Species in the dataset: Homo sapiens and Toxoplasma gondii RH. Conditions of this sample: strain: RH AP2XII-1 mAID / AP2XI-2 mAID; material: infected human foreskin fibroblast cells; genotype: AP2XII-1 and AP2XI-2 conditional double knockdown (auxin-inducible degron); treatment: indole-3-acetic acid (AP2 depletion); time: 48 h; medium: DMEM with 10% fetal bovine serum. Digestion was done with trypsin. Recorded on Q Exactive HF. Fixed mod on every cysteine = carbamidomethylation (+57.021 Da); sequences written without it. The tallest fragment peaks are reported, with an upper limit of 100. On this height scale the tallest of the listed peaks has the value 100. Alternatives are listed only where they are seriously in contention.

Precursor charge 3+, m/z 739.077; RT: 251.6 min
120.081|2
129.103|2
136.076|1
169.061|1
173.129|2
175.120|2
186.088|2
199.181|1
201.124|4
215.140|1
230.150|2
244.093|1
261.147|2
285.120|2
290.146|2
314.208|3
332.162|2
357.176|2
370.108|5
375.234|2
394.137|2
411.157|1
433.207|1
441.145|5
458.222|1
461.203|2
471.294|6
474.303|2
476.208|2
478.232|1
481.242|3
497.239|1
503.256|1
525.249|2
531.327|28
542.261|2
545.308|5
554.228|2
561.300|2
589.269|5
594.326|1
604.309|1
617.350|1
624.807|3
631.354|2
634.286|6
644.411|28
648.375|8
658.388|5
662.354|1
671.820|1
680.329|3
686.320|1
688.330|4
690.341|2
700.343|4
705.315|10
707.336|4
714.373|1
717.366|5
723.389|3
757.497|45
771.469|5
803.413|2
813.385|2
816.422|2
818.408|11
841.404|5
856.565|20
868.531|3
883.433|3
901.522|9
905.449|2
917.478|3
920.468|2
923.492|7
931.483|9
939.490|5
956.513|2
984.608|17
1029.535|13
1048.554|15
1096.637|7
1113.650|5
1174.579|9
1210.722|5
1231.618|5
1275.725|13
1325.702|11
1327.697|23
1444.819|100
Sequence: GQGGEITKPAYEQVLLGVLSR 99%
Mods: none
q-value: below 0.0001
Protein match: Putative transmembrane protein (BN1205_014290, A0A125YJ25)
Species: Toxoplasma gondii
Observed mass: 2214.209 Da
Stretches of unproven order: G1-Q2, G3-I6, T7-K8, P9-A10, L19-S20
Identified fragments: imm Y at 136.076, b2-NH3 at 169.061, int(LS-CO) at 173.129, y1 at 175.120, b2 at 186.088, int(LS) at 201.124, int(IT) at 215.140, int(TK) at 230.150, int(GGE) at 244.093, int(PAY) at 332.162, int(EQV) at 357.176, y3 at 375.234, b5-H2O at 411.157, int(PAYE) at 461.203, y4 at 474.303, y5 at 531.327, b6 at 542.261, y6 at 644.411, b13-NH3(2+) at 671.820, b13(2+) at 680.329, int(PAYEQV) at 688.330, y7 at 757.497, y8 at 856.565, b10 at 939.490, y9 at 984.608, y10-NH3 at 1096.637, y10 at 1113.650, b12 at 1231.618, y13 at 1444.819